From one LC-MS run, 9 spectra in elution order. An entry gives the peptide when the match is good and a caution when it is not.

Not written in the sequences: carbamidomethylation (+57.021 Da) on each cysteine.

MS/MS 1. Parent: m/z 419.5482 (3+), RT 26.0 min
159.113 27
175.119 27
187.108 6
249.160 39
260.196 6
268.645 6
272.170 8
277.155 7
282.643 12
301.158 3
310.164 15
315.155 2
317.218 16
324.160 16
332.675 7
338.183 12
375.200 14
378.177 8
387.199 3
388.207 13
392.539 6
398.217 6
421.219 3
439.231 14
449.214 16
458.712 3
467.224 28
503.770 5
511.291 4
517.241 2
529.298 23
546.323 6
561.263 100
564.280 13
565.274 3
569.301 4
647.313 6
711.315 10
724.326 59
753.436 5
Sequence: SVHE[+14.0157]PM[+15.9949]QTGLK
Estimated confidence: medium
Alternatives: -
Identified fragments:
159.113 27 y3^2
175.119 27 n/a
187.108 6 b2
249.160 39 n/a
260.196 6 y2
268.645 6 n/a
272.170 8 n/a
277.155 7 n/a
282.643 12 b5^2
301.158 3 n/a
310.164 15 n/a
315.155 2 n/a
317.218 16 y3
324.160 16 n/a
332.675 7 n/a
338.183 12 y6-H2O^2
375.200 14 n/a
378.177 8 internal HE[+14.0157]P
387.199 3 y7-NH3^2
388.207 13 n/a
392.539 6 n/a
398.217 6 prec-CH4SO^3
421.219 3 n/a
439.231 14 a4
449.214 16 b4-H2O
458.712 3 n/a
467.224 28 b4
503.770 5 n/a
511.291 4 n/a
517.241 2 n/a
529.298 23 y5-NH3
546.323 6 y5
561.263 100 n/a
564.280 13 b5
565.274 3 n/a
569.301 4 n/a
647.313 6 b6-CH4SO
711.315 10 b6
724.326 59 n/a
753.436 5 n/a

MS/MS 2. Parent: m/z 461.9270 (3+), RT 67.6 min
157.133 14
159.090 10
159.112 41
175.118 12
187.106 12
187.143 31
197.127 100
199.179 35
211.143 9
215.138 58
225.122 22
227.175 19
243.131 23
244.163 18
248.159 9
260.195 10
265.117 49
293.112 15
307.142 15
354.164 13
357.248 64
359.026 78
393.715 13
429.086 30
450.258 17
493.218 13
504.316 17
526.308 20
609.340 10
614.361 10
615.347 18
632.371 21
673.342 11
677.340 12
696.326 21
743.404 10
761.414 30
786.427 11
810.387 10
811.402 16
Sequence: ELELLLM[+15.9949]HNKK
Estimated confidence: high
Alternatives: -
Mods: oxidation on M7 | Theoretical neutral mass: 1382.7592 Da | Precursor mass error: -0.0 ppm
Identified fragments:
157.133 14 n/a
159.090 10 n/a
159.112 41 n/a
175.118 12 n/a
187.106 12 n/a
187.143 31 n/a
197.127 100 n/a
199.179 35 n/a
211.143 9 n/a
215.138 58 a2
225.122 22 b2-H2O
227.175 19 n/a
243.131 23 b2
244.163 18 n/a
248.159 9 n/a
260.195 10 n/a
265.117 49 n/a
293.112 15 n/a
307.142 15 n/a
354.164 13 b3-H2O
357.248 64 n/a
359.026 78 n/a
393.715 13 y6^2
429.086 30 n/a
450.258 17 y7^2
493.218 13 n/a
504.316 17 n/a
526.308 20 y4
609.340 10 y5-CH4SO
614.361 10 n/a
615.347 18 n/a
632.371 21 n/a
673.342 11 y5
677.340 12 n/a
696.326 21 n/a
743.404 10 n/a
761.414 30 n/a
786.427 11 y6
810.387 10 n/a
811.402 16 n/a

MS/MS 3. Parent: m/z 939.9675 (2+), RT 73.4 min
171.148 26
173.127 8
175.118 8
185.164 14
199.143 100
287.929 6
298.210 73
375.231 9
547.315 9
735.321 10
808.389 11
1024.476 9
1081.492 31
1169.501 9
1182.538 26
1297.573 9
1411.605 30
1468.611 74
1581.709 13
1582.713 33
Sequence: VVVIGGGDTGTDCTATSVR[+14.0157]
Estimated confidence: low
Alternatives: VVVIGGGDTGTD[+14.0157]CTATSVR - very low
Same sequence; the site is what is uncertain.
Identified fragments (best match):
171.148 26 a2
173.127 8 n/a
175.118 8 n/a
185.164 14 n/a
199.143 100 b2
287.929 6 n/a
298.210 73 b3
375.231 9 y3
547.315 9 y5
735.321 10 n/a
808.389 11 y7
1024.476 9 y9
1081.492 31 y10
1169.501 9 n/a
1182.538 26 y11
1297.573 9 y12
1411.605 30 y14
1468.611 74 y15
1581.709 13 y16
1582.713 33 n/a

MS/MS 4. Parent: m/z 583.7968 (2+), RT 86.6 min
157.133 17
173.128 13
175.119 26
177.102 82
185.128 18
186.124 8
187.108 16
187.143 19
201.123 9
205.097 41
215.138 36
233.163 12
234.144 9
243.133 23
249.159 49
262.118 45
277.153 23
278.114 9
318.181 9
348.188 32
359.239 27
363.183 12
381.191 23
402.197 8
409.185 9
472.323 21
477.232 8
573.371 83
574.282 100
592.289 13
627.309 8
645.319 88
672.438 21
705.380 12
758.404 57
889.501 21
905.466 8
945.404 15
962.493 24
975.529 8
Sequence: not identified

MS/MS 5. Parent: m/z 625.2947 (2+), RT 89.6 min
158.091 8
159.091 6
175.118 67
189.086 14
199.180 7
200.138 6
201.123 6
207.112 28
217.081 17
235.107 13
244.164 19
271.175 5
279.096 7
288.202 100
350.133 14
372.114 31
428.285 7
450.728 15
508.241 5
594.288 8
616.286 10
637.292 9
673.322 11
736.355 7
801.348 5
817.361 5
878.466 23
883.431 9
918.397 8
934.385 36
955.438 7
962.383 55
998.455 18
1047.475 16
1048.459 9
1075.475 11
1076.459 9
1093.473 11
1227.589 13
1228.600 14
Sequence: AYDFVSQELR with a sodium ion in place of a proton (+21.982 Da) (unlocalised)
Estimated confidence: very low
Alternatives: -
Identified fragments:
158.091 8 y1-NH3
159.091 6 n/a
175.118 67 y1
189.086 14 n/a
199.180 7 n/a
200.138 6 n/a
201.123 6 n/a
207.112 28 a2
217.081 17 n/a
235.107 13 b2
244.164 19 n/a
271.175 5 y2-NH3
279.096 7 n/a
288.202 100 y2
350.133 14 n/a
372.114 31 b3
428.285 7 n/a
450.728 15 n/a
508.241 5 y8^2
594.288 8 n/a
616.286 10 prec-H2O^2
637.292 9 n/a
673.322 11 n/a
736.355 7 n/a
801.348 5 n/a
817.361 5 n/a
878.466 23 y7
883.431 9 n/a
918.397 8 n/a
934.385 36 a8
955.438 7 n/a
962.383 55 b8
998.455 18 y8-NH3
1047.475 16 a9
1048.459 9 n/a
1075.475 11 b9
1076.459 9 n/a
1093.473 11 n/a
1227.589 13 n/a
1228.600 14 n/a

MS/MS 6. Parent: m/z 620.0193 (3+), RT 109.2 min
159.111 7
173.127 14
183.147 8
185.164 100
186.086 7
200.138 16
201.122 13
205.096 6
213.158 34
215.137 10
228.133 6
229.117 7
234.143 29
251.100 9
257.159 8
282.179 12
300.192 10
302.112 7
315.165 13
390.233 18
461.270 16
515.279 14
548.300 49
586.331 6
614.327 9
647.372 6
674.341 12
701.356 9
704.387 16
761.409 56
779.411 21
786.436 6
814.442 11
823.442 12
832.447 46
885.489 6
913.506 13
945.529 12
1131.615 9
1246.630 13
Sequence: not identified

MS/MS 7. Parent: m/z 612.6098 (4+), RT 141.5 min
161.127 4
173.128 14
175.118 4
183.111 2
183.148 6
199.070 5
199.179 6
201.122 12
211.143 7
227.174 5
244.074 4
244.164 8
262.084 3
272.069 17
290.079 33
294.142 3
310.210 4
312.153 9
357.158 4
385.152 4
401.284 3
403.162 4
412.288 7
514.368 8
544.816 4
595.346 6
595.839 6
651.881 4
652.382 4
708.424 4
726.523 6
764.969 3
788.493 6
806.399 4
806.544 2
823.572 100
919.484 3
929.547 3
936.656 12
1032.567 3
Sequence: TVDFKNTLLILTSNVGSKVIE[+14.0157]K[+14.0157]
Estimated confidence: very low
Alternatives: TVDFKNTLLILTSNVGSK[+14.0157]VIEK[+14.0157] - very low; TVDFKNTLLILTSNVGSK[+14.0157]VIE[+14.0157]K - very low
Same sequence; the site is what is uncertain.
Identified fragments (best match):
161.127 4 y1
173.128 14 a2
175.118 4 n/a
183.111 2 b2-H2O
183.148 6 n/a
199.070 5 n/a
199.179 6 n/a
201.122 12 b2
211.143 7 n/a
227.174 5 n/a
244.074 4 n/a
244.164 8 n/a
262.084 3 n/a
272.069 17 n/a
290.079 33 n/a
294.142 3 n/a
310.210 4 n/a
312.153 9 n/a
357.158 4 n/a
385.152 4 n/a
401.284 3 n/a
403.162 4 n/a
412.288 7 n/a
514.368 8 n/a
544.816 4 y10^2
595.346 6 n/a
595.839 6 n/a
651.881 4 y12^2
652.382 4 y12^2 13C
708.424 4 y13^2
726.523 6 n/a
764.969 3 y14^2
788.493 6 n/a
806.399 4 b7
806.544 2 n/a
823.572 100 n/a
919.484 3 b8
929.547 3 n/a
936.656 12 n/a
1032.567 3 b9

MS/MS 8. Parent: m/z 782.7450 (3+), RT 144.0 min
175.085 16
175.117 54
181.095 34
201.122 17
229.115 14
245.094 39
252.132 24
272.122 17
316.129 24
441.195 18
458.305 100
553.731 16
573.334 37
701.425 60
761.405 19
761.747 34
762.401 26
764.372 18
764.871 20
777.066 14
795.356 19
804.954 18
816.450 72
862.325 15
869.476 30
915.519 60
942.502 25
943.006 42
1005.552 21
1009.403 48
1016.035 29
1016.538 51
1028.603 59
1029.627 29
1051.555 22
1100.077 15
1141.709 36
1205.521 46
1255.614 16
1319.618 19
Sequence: M[+15.9949]PAFFETFPVILVDKDGIIR plus a sodium ion in place of a proton (+21.982 Da), site not determined
Estimated confidence: fairly high
Alternatives: -
Identified fragments:
175.085 16 n/a
175.117 54 y1
181.095 34 b2-CH4SO
201.122 17 n/a
229.115 14 n/a
245.094 39 b2
252.132 24 b3-CH4SO
272.122 17 n/a
316.129 24 b3
441.195 18 n/a
458.305 100 y4
553.731 16 n/a
573.334 37 y5
701.425 60 y6
761.405 19 prec-CH4SO^3
761.747 34 n/a
762.401 26 n/a
764.372 18 n/a
764.871 20 n/a
777.066 14 prec-NH3^3
795.356 19 n/a
804.954 18 n/a
816.450 72 y7
862.325 15 b7
869.476 30 n/a
915.519 60 y8
942.502 25 y16^2
943.006 42 y16^2 13C
1005.552 21 n/a
1009.403 48 b8
1016.035 29 y17^2
1016.538 51 y17^2 13C
1028.603 59 y9
1029.627 29 n/a
1051.555 22 y18^2
1100.077 15 y19^2
1141.709 36 n/a
1205.521 46 b10
1255.614 16 n/a
1319.618 19 n/a

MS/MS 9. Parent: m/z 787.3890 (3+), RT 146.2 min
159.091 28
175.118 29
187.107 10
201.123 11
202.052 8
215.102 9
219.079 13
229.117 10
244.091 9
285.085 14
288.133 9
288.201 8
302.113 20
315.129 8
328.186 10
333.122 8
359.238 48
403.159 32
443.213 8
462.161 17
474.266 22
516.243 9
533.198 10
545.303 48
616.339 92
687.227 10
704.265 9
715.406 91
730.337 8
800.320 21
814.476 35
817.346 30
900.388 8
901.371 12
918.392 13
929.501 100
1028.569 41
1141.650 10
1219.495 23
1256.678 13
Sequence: no peptide assigned

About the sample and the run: Digestion was done with trypsin. The measurements were made on Q Exactive.